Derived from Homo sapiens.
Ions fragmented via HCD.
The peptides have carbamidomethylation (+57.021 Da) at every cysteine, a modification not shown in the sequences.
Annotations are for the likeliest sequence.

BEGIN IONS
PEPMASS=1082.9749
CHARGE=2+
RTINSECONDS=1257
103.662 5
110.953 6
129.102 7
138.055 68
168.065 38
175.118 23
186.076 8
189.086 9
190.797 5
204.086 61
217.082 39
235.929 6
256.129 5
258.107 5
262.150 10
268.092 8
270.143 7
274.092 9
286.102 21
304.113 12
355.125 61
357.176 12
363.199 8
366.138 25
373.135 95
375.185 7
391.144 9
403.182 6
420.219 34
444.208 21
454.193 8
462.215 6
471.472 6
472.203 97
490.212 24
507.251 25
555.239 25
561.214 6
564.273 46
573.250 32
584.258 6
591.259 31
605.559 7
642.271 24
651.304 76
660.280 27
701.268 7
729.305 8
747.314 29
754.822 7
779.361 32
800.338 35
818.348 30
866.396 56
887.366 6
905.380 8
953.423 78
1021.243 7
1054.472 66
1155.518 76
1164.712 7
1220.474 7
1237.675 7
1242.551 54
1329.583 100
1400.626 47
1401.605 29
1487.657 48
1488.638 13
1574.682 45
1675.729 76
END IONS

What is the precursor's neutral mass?
(m/z − 1.00728) × 2 = 2163.935 Da.

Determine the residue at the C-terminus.
Arginine (R)

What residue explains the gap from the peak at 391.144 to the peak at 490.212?
Difference 99.068, in line with valine (V) (residue mass 99.068).

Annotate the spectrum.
[(175.118, "y1"), (262.150, "y2"), (363.199, "y3"), (420.219, "y4"), (507.251, "y5"), (564.273, "y6"), (651.304, "y7"), (779.361, "y8"), (866.396, "y9"), (953.423, "y10"), (1054.472, "y11"), (1155.518, "y12"), (1242.551, "y13"), (1329.583, "y14"), (1400.626, "y15"), (1487.657, "y16"), (1574.682, "y17"), (1675.729, "y18"), (217.082, "b2"), (304.113, "b3"), (391.144, "b4"), (490.212, "b5"), (591.259, "b6"), (286.102, "b3-18"), (373.135, "b4-18"), (472.203, "b5-18"), (573.250, "b6-18"), (660.280, "b7-18"), (747.314, "b8-18"), (818.348, "b9-18"), (905.380, "b10-18"), (189.086, "a2"), (462.215, "a5"), (375.185, "int TSSV")]

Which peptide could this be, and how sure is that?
{"DTSSVTSSASSTTSSQSGSGTSR": "99%"}